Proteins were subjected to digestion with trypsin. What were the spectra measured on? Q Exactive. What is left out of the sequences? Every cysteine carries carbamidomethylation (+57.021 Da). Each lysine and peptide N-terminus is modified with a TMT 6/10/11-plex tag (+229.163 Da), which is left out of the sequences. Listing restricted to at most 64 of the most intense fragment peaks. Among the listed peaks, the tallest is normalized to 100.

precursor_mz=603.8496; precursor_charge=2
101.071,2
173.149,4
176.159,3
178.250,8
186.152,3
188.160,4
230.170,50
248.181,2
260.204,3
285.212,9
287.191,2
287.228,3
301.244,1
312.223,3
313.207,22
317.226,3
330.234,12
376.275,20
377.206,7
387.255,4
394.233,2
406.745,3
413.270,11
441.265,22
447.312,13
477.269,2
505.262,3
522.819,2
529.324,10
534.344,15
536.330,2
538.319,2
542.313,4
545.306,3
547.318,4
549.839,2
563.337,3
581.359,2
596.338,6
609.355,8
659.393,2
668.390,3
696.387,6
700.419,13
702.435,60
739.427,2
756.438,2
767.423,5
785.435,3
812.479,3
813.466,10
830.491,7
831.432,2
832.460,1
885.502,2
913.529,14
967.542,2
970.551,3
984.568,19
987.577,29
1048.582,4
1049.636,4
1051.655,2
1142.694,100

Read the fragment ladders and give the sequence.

Precursor m/z 603.8496, charge 2+, neutral mass 1205.685 Da.

From a start of water plus a proton (19.018), the y ions read from the C-terminal end:
y1 376.275: +357.257 = K(+229.16)
y2 447.312: +71.037 = A
y3 534.344: +87.032 = S
y5 702.435: +168.091 = a gap that may be A + P (this step gives no order)
y6 830.491: +128.056 = Q
Delta (MH+ - last y): 376.20 = M(+15.99) with the terminal +229.16

We read the b series from the N-terminus, starting from a proton (1.007):
b1 377.206: +376.199 = M(+15.99) with the terminal +229.16
b2 505.262: +128.056 = Q

Together the steps give M(ox)Q<gap 168.091>SAK, with each open stretch written as its mass.

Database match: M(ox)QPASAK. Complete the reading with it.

168.091 Da is PA, whose residues add up to 168.090.
The peptide's calculated mass is 1205.684 Da.

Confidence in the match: 0.99
Peaks accounted for:
ion	m/z
imm Q	101.07
cleaved tag	230.17
y(1)	376.28
b(1)	377.21
y(6)-H2O++	406.75
b(2)-CH4SO	441.27
y(2)	447.31
a(2)	477.27
b(2)	505.26
y(3)	534.34
b(3)-CH4SO	538.32
b(4)-CH4SO	609.36
b(5)-CH4SO	696.39
y(5)	702.44
b(6)-CH4SO	767.42
y(6)-H2O	812.48
y(6)-NH3	813.47
y(6)	830.49